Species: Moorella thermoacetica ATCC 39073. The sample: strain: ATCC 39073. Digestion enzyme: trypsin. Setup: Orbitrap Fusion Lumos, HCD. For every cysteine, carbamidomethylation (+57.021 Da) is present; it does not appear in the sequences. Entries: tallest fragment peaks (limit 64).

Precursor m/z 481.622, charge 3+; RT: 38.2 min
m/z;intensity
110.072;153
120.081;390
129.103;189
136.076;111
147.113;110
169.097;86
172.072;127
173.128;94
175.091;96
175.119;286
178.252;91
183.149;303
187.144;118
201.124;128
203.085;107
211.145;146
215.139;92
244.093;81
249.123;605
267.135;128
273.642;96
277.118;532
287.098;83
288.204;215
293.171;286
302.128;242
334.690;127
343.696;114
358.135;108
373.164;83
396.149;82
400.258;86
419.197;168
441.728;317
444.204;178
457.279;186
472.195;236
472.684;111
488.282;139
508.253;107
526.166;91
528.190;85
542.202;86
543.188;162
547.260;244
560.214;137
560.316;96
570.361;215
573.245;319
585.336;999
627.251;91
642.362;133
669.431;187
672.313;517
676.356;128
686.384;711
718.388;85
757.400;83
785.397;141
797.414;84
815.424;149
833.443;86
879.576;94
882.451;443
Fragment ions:
110.072  imm. H
129.103  y1-H2O
147.113  y1
273.642  b5-H2O²⁺
400.258  y4
457.279  y5
547.260  b5-NH3
570.361  y6
669.431  y7
757.400  b7-NH3
879.576  y9
Interpretation: QLGHQPLVIGPGVK 90%
PTMs: none; Calculated monoisotopic mass: 1441.8405 Da; Matched intensity: 13%; Bonds covered: 6 of 13; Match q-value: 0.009; Source protein: Type III pantothenate kinase (coaX, Q2RM55)